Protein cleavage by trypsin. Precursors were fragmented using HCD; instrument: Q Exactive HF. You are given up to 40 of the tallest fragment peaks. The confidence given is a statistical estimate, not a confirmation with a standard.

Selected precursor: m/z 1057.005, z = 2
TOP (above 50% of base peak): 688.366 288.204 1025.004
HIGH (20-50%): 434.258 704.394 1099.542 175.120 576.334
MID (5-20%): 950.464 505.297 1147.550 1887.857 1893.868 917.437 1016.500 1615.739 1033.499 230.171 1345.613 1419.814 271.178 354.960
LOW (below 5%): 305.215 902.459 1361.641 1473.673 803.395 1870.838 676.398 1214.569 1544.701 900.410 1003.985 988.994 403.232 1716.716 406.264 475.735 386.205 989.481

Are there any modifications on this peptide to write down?
Yes - a TMTpro tag on the N-terminus and oxidation on M7.

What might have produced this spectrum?
[+304.2071]-EAAQMDM[+15.9949]VNDGVEDLR
P(correct): 85%
Other possibilities: [+304.2071]-EAAQM[+15.9949]DMVNDGVEDLR [15%]
These differ only in where the modification sits.

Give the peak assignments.
175.120 → y1
271.178 → y2-17
288.204 → y2
305.215 → intact tag
386.205 → y3-17
403.232 → y3
406.264 → a1
434.258 → b1
505.297 → b2
576.334 → b3
676.398 → a4
688.366 → y6
704.394 → b4
803.395 → y7
900.410 → y8-17
917.437 → y8
950.464 → b6
1016.500 → y9
1025.004 → prec-64(2+)
1033.499 → b7-64
1099.542 → y10-64
1214.569 → y11-64
1345.613 → y12-64
1361.641 → b10-64
1473.673 → y13-64
1544.701 → y14-64
1615.739 → y15-64

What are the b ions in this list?
b1, b2, b3, b4 and b6.